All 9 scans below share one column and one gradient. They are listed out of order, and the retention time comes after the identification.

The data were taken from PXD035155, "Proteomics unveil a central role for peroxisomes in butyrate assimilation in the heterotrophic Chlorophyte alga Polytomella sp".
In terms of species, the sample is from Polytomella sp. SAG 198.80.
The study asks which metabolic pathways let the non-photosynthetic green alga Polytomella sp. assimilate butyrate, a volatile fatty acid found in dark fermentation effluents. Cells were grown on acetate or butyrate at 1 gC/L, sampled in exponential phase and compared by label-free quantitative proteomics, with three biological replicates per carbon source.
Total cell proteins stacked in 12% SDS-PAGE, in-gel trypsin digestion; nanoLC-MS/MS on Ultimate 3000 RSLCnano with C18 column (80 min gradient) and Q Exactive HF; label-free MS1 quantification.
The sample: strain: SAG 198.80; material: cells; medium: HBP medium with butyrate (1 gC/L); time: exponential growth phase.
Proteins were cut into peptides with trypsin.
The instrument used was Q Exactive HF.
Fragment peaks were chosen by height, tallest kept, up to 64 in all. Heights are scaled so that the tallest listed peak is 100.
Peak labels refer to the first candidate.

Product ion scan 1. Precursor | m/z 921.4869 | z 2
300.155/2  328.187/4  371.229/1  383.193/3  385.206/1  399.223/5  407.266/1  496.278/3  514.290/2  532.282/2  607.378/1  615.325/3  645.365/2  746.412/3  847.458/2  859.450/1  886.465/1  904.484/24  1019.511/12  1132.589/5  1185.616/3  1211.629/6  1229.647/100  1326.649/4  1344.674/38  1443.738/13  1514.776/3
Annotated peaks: int DIA at 300.155; b3 at 328.187; a4 at 371.229; int AVDP at 383.193; b4 at 399.223; y5 at 532.282; y12++ at 615.325; y6 at 645.365; y7 at 746.412; y8 at 847.458; y9-H2O at 886.465; y9 at 904.484; y10 at 1019.511; y11 at 1132.589; y12-H2O at 1211.629; y12 at 1229.647; y13-H2O at 1326.649; y13 at 1344.674; y14 at 1443.738; y15 at 1514.776
Best candidate: VDIAVDPLDGTTLTAQGR
Assignment confidence: 99%
Eluted at 38.6 min

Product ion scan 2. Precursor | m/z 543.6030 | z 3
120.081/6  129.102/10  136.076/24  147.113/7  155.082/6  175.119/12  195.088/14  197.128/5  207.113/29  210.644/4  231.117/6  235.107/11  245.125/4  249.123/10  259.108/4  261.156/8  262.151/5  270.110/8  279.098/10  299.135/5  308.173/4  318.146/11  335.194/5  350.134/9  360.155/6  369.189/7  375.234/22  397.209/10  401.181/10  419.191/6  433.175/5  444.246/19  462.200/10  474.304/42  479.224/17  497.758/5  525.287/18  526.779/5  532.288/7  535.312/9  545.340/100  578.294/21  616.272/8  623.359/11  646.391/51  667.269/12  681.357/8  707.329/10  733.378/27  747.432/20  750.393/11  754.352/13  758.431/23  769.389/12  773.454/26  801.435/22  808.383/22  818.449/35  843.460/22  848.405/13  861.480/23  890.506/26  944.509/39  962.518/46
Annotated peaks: Y immonium at 136.076; int PG at 155.082; y1 at 175.119; a2 at 207.113; b2 at 235.107; y2-NH3 at 245.125; y2 at 262.151; int DPG at 270.110; int YD at 279.098; int PGY at 318.146; b3 at 350.134; y3 at 375.234; int PGYT at 419.191; y4 at 474.304; y5 at 545.340; y6 at 646.391; b6 at 667.269; y7 at 747.432; y8-H2O at 843.460; y8 at 861.480; y9-H2O at 944.509; y9 at 962.518
Best candidate: AYDPGYTNTTAVISR
Assignment confidence: 99%
Eluted at 19.3 min

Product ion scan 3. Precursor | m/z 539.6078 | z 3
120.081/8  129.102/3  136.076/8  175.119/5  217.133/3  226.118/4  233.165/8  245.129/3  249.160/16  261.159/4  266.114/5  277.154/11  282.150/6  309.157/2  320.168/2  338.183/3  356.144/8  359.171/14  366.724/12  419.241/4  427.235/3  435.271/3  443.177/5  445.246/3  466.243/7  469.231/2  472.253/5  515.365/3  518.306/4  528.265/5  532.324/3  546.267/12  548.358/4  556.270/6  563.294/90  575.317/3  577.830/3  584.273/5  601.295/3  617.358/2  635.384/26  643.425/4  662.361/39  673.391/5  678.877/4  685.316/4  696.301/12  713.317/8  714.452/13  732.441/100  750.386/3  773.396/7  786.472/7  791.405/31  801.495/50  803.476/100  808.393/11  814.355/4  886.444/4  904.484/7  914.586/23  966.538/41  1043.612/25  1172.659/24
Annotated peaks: F immonium at 120.081; Y immonium at 136.076; y1 at 175.119; int GPA at 226.118; b3-H2O at 266.114; y4++ at 282.150; y2 at 338.183; int PFN at 359.171; y3 at 466.243; int PFNL at 472.253; y4-NH3 at 546.267; y4 at 563.294; int PFNLE at 601.295; y5 at 662.361; b7-NH3 at 696.301; y6-H2O at 773.396; y6 at 791.405; b8-H2O at 808.393; y7 at 904.484
Best candidate: EGPAPFNLEVPQYR
Assignment confidence: 99%
Eluted at 39.1 min

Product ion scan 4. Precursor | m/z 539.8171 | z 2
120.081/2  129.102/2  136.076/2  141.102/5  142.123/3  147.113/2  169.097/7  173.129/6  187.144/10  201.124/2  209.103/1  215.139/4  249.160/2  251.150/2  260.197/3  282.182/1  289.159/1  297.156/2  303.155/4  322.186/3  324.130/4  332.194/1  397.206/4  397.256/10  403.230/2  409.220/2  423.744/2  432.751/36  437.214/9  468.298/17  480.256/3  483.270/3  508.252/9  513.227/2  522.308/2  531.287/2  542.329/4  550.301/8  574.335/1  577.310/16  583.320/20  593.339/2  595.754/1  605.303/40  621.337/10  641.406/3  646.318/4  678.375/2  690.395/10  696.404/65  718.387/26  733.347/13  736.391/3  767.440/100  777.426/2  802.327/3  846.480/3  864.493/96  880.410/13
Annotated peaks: y1-H2O at 129.102; int PA-CO at 141.102; y1 at 147.113; int PA at 169.097; a2 at 187.144; int AH at 209.103; b2 at 215.139; int HL at 251.150; y2 at 260.197; int PAL at 282.182; int AHL at 322.186; int DAH at 324.130; int PALD at 397.206; y3 at 397.256; y8-H2O++ at 423.744; y8++ at 432.751; int LDAH at 437.214; y9++ at 483.270; y5 at 583.320; int PALDAH at 605.303; y6 at 696.404; y7 at 767.440; y8-H2O at 846.480; y8 at 864.493
Best candidate: ITPALDAHLK
Assignment confidence: 99%
Eluted at 15.4 min

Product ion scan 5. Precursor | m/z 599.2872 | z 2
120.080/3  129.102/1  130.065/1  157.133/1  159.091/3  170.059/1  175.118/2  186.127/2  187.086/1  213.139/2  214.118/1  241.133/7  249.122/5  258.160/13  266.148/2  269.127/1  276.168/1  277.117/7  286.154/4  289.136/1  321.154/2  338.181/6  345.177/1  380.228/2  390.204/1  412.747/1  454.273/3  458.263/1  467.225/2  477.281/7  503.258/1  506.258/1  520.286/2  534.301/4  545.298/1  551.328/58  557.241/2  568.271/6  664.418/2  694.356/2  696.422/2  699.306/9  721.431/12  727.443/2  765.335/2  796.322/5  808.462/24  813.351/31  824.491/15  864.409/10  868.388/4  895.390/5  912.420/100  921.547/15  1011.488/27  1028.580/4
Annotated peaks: W immonium at 159.091; y1 at 175.118; int VN at 214.118; a2 at 258.160; b2 at 286.154; y2-NH3 at 321.154; y2 at 338.181; y3 at 467.225; y4 at 568.271; y5 at 699.306; y6-NH3 at 796.322; y6 at 813.351; y7-NH3 at 895.390; y7 at 912.420; y8 at 1011.488
Best candidate: WVVNMTEYR
Assignment confidence: 99%
Eluted at 31.1 min

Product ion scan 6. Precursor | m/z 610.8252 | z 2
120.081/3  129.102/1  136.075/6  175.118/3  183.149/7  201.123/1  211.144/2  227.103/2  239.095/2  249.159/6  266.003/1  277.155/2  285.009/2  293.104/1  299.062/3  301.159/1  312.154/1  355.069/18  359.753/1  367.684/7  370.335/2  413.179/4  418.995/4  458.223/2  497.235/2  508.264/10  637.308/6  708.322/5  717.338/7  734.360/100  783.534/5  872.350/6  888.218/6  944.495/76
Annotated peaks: F immonium at 120.081; Y immonium at 136.075; y1 at 175.118; int LP-CO at 183.149; int LP at 211.144; int PE at 227.103; a2 at 249.159; b2 at 277.155; y5++ at 367.684; int PEW at 413.179; y3 at 508.264; y4 at 637.308; y5-NH3 at 717.338; y5 at 734.360; y7 at 944.495
Best candidate: YLPIPEWFR
Assignment confidence: 99%
Eluted at 54.2 min

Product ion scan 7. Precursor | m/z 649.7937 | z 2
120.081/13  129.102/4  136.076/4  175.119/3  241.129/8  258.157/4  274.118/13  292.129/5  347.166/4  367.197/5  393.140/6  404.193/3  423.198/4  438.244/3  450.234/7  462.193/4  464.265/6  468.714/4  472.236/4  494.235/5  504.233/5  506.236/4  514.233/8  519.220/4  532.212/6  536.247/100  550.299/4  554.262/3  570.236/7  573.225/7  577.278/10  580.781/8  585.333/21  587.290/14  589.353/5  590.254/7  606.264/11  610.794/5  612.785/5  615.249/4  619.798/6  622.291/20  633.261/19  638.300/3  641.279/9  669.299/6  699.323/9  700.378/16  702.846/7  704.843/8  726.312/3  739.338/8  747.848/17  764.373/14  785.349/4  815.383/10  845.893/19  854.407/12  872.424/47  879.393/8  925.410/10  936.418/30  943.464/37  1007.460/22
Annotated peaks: F immonium at 120.081; y1-H2O at 129.102; Y immonium at 136.076; b3-H2O at 274.118; b3 at 292.129; y3 at 367.197; int GDLH at 423.198; y4-CH4SO at 450.234; y8++ at 468.714; y9-CH4SO++ at 472.236; y9++ at 504.233; y4 at 514.233; y5-CH4SO at 587.290; precursor-NH3++ at 641.279; y6-CH4SO at 700.378; y6 at 764.373; b8 at 785.349; y8-CH4SO at 872.424; y7 at 879.393; y8 at 936.418; y9-CH4SO at 943.464; y9 at 1007.460
Best candidate: GSFAGDLHM(ox)YGK
Assignment confidence: 99%
Eluted at 14.8 min

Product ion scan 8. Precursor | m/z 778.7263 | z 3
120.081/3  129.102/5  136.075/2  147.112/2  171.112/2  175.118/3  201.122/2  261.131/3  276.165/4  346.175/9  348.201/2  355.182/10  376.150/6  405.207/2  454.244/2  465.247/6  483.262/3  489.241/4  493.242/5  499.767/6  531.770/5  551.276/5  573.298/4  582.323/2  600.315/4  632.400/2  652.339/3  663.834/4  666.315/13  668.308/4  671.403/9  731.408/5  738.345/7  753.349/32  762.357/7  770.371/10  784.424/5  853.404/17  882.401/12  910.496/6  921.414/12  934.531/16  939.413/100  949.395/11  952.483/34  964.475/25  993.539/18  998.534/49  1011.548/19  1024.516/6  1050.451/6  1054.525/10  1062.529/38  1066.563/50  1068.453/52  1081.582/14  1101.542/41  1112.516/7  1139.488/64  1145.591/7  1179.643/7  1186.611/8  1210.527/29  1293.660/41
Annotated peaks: F immonium at 120.081; int AV at 171.112; y1 at 175.118; y2 at 276.165; y3 at 405.207; int PWAV at 454.244; y5 at 666.315; y6 at 753.349; y8 at 939.413; b10-H2O at 993.539; b10 at 1011.548; y9-H2O at 1050.451; y9 at 1068.453; y10 at 1139.488; y11 at 1210.527
Best candidate: LKPWAVGSATLAAEGESNFETR
Assignment confidence: 99%
Eluted at 35.3 min

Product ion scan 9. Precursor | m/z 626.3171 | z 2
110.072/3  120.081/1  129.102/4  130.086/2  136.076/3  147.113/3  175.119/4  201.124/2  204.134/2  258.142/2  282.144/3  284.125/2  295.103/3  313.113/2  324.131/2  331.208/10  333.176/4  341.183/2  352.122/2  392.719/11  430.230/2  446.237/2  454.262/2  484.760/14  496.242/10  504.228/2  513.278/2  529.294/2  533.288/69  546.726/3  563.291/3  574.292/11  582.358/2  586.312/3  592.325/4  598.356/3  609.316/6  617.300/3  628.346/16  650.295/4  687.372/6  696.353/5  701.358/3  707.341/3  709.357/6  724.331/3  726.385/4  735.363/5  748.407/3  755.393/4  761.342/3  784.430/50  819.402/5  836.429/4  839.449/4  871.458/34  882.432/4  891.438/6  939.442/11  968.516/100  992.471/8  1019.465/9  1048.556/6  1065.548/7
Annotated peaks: y1 at 175.119; int PPS at 282.144; b3 at 284.125; y3 at 331.208; y7++ at 392.719; y4 at 446.237; y9++ at 484.760; y10++ at 533.288; y5 at 574.292; y6 at 687.372; y7 at 784.430; y8 at 871.458; y9 at 968.516; y10-NH3 at 1048.556
Best candidate: ADPPSPIQDGVR
Assignment confidence: 99%
Eluted at 14.5 min